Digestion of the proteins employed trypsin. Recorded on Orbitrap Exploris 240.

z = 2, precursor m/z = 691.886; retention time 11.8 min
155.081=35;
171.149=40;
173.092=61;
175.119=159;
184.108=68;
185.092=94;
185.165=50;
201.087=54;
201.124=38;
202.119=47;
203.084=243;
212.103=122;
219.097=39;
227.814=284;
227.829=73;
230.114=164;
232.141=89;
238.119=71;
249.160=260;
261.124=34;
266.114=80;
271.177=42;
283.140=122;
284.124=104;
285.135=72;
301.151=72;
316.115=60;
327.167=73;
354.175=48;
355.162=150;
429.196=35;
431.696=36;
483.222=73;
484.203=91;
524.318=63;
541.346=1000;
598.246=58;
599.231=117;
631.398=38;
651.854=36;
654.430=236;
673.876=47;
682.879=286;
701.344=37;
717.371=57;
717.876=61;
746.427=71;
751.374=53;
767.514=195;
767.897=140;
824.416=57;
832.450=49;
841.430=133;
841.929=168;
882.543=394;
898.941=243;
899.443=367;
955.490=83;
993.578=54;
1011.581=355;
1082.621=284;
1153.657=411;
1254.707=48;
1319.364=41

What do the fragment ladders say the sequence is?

From precursor m/z 691.886 and charge 2+, the neutral mass comes to 1381.757 Da.

The y ladder begins at 19.018 (water plus a proton) and is read from the C-terminus:
y1 175.119: +156.101 = R
y2 232.141: +57.022 = G
y 541.346: +309.205 = an unread stretch
y 654.430: +113.084 = L/I
y 767.514: +113.084 = L/I
y 882.543: +115.029 = D
y 1011.581: +129.038 = E
y 1082.621: +71.040 = A
y 1153.657: +71.036 = A
y 1254.707: +101.050 = T
The last y ion falls 128.06 short of MH+, which corresponds to Q

b series from the N-terminal end, starting value H+ (1.007):
b2 230.114: +229.107 = possibly Q + T (order not shown)
b3 301.151: +71.037 = A

From these steps alone: QTAAEDLL(309.205 Da)GR. L = Leu or Ile.

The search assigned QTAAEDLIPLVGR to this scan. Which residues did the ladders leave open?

309.205 Da is PLV, whose residues add up to 309.205.
The whole peptide comes to 1381.757 Da, against 1381.757 measured.

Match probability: 0.99
Peak assignments: 155.081 = TA-H2O internal, 173.092 = TA internal, 175.119 = y_1, 201.087 = AE internal, 202.119 = a_2, 212.103 = b_2-H2O, 230.114 = b_2, 232.141 = y_2, 283.140 = b_3-H2O, 284.124 = b_3-NH3, 301.151 = b_3, 316.115 = AED internal, 354.175 = b_4-H2O, 355.162 = b_4-NH3, 429.196 = AEDL internal, 483.222 = b_5-H2O, 484.203 = b_5-NH3, 524.318 = y_5-NH3, 541.346 = y_5, 598.246 = b_6-H2O, 599.231 = b_6-NH3, 654.430 = y_6, 682.879 = prec-H2O(2+), 767.514 = y_7, 824.416 = b_8-H2O, 882.543 = y_8, 993.578 = y_9-H2O, 1011.581 = y_9, 1082.621 = y_10, 1153.657 = y_11, 1254.707 = y_12